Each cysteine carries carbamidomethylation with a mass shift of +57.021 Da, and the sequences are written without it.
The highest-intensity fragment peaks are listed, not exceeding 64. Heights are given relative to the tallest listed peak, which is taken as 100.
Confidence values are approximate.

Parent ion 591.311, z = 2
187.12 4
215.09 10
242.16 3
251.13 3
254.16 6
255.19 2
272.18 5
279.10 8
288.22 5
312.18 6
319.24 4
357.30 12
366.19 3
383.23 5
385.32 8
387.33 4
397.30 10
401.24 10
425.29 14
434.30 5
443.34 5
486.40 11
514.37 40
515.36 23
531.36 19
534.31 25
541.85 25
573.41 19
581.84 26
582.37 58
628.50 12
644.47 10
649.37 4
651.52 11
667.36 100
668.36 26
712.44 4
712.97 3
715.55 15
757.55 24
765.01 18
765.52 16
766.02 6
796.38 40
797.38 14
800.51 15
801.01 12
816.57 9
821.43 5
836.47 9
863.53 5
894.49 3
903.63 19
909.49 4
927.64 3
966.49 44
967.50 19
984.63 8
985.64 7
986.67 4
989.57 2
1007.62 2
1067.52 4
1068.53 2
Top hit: YDSTSIQVLR
ID confidence: near certain, 99%
Modified residues: none | Explained intensity: 35% | Source protein: DNA gyrase subunit B (gyrB, A0A1E7YJ33) | Residues: 5-14 | Organism: Acidithiobacillus caldus | Neutral mass: 1180.607 Da | Stretches of unproven order: Y1-D2
Fragment matches: 667.36 (b6), 582.37 (precursor-H2O(2+)), 668.36 (b6 iso1), 515.36 (y4), 903.63 (y8), 715.55 (y6), 628.50 (y5), 816.57 (y7), 279.10 (b2), 288.22 (y2), 387.33 (y3), 649.37 (b6-H2O), 366.19 (b3), 894.49 (b8), 251.13 (a2), 1007.62 (b9), 989.57 (b9-H2O)

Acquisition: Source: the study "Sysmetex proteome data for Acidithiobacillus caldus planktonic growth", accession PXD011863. Sample organism: Acidithiobacillus caldus. Conditions of this sample: material: planktonic cells. The enzyme used for digestion was trypsin. What were the spectra measured on? LTQ Orbitrap Elite. Fragment masses are of low resolution, good to about 0.5 m/z.